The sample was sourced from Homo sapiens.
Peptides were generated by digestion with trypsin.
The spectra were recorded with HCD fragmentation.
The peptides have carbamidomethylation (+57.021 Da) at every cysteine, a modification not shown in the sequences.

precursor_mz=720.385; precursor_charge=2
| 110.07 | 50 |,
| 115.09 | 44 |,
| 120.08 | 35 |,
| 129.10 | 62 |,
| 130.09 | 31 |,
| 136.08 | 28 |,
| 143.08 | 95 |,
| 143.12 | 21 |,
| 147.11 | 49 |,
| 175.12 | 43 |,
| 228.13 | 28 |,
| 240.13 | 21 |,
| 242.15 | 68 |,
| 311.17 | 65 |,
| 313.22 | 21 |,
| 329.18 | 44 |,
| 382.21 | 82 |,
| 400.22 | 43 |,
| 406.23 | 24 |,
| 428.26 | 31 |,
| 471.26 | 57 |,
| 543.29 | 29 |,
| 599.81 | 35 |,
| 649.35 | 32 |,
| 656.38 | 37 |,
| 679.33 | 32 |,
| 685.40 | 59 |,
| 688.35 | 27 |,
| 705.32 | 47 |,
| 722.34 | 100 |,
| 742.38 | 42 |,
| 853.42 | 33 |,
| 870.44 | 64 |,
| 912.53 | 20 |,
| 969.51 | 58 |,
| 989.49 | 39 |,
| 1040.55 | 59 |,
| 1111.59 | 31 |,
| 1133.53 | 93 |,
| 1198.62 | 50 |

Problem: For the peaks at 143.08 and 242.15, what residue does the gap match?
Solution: The interval measures 99.07 and matches valine (V), residue mass 99.07.

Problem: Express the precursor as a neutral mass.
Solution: 1438.755 Da; that is (m/z − 1.00728) times 2.

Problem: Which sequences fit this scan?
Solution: (carb)-VVSAAVQAQHSATK (prob. 0.99)

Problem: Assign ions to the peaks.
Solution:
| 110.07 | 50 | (immonium H),
| 115.09 | 44 | (a1),
| 120.08 | 35 | (n/a),
| 129.10 | 62 | (y1-18),
| 130.09 | 31 | (y1-17),
| 136.08 | 28 | (n/a),
| 143.08 | 95 | (b1),
| 143.12 | 21 | (n/a),
| 147.11 | 49 | (y1),
| 175.12 | 43 | (n/a),
| 228.13 | 28 | (internal VQ),
| 240.13 | 21 | (n/a),
| 242.15 | 68 | (b2),
| 311.17 | 65 | (b3-18),
| 313.22 | 21 | (n/a),
| 329.18 | 44 | (b3),
| 382.21 | 82 | (b4-18),
| 400.22 | 43 | (b4),
| 406.23 | 24 | (y4),
| 428.26 | 31 | (n/a),
| 471.26 | 57 | (b5),
| 543.29 | 29 | (y5),
| 599.81 | 35 | (y12^2),
| 649.35 | 32 | (y13^2),
| 656.38 | 37 | (n/a),
| 679.33 | 32 | (n/a),
| 685.40 | 59 | (n/a),
| 688.35 | 27 | (n/a),
| 705.32 | 47 | (n/a),
| 722.34 | 100 | (n/a),
| 742.38 | 42 | (y7),
| 853.42 | 33 | (y8-17),
| 870.44 | 64 | (y8),
| 912.53 | 20 | (n/a),
| 969.51 | 58 | (y9),
| 989.49 | 39 | (n/a),
| 1040.55 | 59 | (y10),
| 1111.59 | 31 | (y11),
| 1133.53 | 93 | (n/a),
| 1198.62 | 50 | (y12)

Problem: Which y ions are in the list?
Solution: y1, y4, y5, y7, y8, y9, y10, y11, y12 and y13.